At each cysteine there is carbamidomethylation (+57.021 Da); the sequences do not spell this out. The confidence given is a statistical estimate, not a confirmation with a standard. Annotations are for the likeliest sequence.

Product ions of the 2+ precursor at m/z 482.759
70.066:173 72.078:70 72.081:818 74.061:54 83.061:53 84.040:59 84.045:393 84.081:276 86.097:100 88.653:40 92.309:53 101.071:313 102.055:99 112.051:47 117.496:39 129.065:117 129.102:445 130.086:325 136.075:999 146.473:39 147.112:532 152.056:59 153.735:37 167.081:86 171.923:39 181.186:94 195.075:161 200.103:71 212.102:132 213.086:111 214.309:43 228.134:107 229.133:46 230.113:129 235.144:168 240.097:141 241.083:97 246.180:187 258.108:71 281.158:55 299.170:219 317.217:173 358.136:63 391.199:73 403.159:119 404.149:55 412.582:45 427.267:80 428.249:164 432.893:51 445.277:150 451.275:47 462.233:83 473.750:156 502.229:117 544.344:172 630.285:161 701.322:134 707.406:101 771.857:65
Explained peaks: 147.112 y1 | 246.180 y2 | 317.217 y3 | 445.277 y4 | 544.344 y5 | 707.406 y6 | 258.108 b2 | 129.102 y1-H2O | 130.086 y1-NH3 | 427.267 y4-H2O | 428.249 y4-NH3 | 240.097 b2-H2O | 241.083 b2-NH3 | 403.159 b3-H2O | 404.149 b3-NH3 | 502.229 b4-H2O | 630.285 b5-H2O | 701.322 b6-H2O | 101.071 a1 | 230.113 a2 | 473.750 prec-H2O++ | 200.103 internal QA | 228.134 internal VQ | 299.170 internal VQA | 391.199 internal YVQ | 462.233 internal YVQA | 72.081 immonium V | 84.045 immonium E-H2O | 84.081 immonium K-NH3 | 102.055 immonium E | 136.075 immonium Y
Proposed peptide: QEYVQAVK
Chance of being right: 99%
Other candidates: none
Formula: C43H69N11O14 | Monoisotopic mass: 963.5025 Da | Explained intensity: 76% | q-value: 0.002 | Source protein: Annexin A1 (Anxa1, P10107) | Protein positions: 19-26 | Measured neutral mass: 963.503 Da | Termini: one end was not made by the enzyme | Residues the ladder does not order: Q1-E2

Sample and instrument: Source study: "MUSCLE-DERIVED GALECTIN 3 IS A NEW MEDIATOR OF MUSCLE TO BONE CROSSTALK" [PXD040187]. Sample from Mus musculus. The proteins underwent trypsin digestion. The peptides were measured on Q Exactive.